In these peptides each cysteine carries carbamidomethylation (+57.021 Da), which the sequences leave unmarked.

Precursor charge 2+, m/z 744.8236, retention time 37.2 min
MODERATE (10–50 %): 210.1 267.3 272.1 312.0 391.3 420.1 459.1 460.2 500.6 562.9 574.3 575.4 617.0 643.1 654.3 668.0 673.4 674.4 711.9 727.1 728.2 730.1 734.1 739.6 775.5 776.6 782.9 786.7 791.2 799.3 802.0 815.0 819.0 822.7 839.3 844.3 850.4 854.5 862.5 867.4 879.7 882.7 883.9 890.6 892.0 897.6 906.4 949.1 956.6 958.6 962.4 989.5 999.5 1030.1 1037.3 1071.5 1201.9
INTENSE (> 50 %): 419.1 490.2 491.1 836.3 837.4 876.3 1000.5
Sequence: [-17.0265]-QCFAYYVDFHR, confident, 99%
PTMs: cyclisation to pyroglutamate on the N-terminus; Elemental formula: C70H89N17O18S; Monoisotopic mass: 1487.6292 Da; Mass error: +2.3 ppm; Species: Caenorhabditis elegans; Precursor neutral mass: 1487.633 Da; Residues whose order the peaks leave open: Q1-C2, H10-R11
Labelled peaks: 312.0: y2 +HR | 459.1: y3 +F | 574.3: y4 +D | 673.4: y5 +V | 836.3: y6 +Y | 999.5: y7 +Y | 272.1: b2 +[-17.0265]-QC | 419.1: b3 +F | 490.2: b4 +A | 799.3: b6-NH3 | 420.1: b3 isotope

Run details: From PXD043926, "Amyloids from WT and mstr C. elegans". The sample originates from Caenorhabditis elegans. Protein cleavage by trypsin. Run on Orbitrap Fusion Lumos, fragmented with HCD. Fragment m/z values are accurate only to about 0.5.